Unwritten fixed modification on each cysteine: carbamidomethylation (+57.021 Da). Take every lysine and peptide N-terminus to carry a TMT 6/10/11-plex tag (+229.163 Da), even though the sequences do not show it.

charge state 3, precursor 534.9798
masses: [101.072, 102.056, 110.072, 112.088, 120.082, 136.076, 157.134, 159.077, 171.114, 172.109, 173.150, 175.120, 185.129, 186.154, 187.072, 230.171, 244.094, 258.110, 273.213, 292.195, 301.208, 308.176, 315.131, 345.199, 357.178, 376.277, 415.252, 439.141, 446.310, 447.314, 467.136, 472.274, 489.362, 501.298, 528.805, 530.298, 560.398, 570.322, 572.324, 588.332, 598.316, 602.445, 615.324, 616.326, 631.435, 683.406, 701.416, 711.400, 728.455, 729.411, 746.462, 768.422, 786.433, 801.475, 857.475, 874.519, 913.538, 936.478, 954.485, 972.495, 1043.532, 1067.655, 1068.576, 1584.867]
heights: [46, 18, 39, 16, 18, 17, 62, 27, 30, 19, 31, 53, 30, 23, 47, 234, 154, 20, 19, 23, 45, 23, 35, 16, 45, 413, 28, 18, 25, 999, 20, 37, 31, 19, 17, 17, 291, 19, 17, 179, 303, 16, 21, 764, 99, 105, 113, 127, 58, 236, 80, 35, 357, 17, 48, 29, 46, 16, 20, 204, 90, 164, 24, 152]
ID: AGGGGSIGADAIAK
Match confidence: almost certain
Also possible: n/a
PTMs: only the fixed ones
Chemical formula: C63[13C]8H121N17[15N]2O22
Monoisotopic mass: 1601.9143 Da
Precursor mass error: +2.1 ppm
Share of listed intensity explained: 83%
Bonds covered: 11 of 13
Protein match: Probable extra-cytoplasmic solute receptor (H16_A0592, Q0KE31)
Measured neutral mass: 1601.918 Da
Identified fragments:
y1: 376.277
y2: 447.314
y3: 560.398
y4: 631.435
y5: 746.462
y7: 874.519
b1: 301.208
b3: 415.252
b4: 472.274
b6: 616.326
b7: 729.411
b8: 786.433
b9: 857.475
b10: 972.495
b11: 1043.532
y5-H2O: 728.455
b6-H2O: 598.316
b7-H2O: 711.400
b8-H2O: 768.422
b10-H2O: 954.485
a1: 273.213
a6: 588.332
a7: 701.416
AI-CO internal: 157.134
AD-CO internal: 159.077
IG internal: 171.114
AI internal: 185.129
AD internal: 187.072
GAD internal: 244.094
ADA internal: 258.110
GADA internal: 315.131
IGAD internal: 357.178
intact tag: 230.171

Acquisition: The sample analysed here came from Cupriavidus necator H16. Sample conditions: strain: H16; material: cells. The enzyme used for digestion was trypsin. Analysis was carried out on Q Exactive. These are deconvoluted peaks, so an ion of higher charge, the precursor included, can appear at its 1+ m/z.